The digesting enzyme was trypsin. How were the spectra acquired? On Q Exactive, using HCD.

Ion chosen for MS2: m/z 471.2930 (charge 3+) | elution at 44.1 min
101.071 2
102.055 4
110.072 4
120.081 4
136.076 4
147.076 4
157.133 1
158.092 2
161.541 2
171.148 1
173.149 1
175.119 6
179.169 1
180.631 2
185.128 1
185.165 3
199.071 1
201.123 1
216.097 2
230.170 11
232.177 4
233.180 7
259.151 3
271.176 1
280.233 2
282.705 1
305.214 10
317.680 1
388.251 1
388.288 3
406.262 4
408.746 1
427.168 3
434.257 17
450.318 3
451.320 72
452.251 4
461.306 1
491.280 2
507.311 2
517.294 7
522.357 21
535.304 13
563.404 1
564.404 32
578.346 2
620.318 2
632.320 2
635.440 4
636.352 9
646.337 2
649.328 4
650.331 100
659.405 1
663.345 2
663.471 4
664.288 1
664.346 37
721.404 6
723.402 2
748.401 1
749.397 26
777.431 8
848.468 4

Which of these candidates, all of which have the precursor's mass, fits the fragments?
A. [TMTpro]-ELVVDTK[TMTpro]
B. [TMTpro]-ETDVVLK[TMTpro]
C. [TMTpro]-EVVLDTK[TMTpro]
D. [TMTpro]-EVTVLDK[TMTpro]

B, that is, [TMTpro]-ETDVVLK[TMTpro].

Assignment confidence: high
Ions assigned:
| m/z | ion |
|---|---|
| 102.055 | immonium E |
| 282.705 | y2²⁺ |
| 305.214 | whole tag |
| 406.262 | a1 |
| 434.257 | b1 |
| 451.320 | y1 |
| 507.311 | a2 |
| 517.294 | b2-H2O |
| 535.304 | b2 |
| 564.404 | y2 |
| 632.320 | b3-H2O |
| 650.331 | b3 |
| 663.471 | y3 |
| 721.404 | a4 |
| 749.397 | b4 |
| 848.468 | b5 |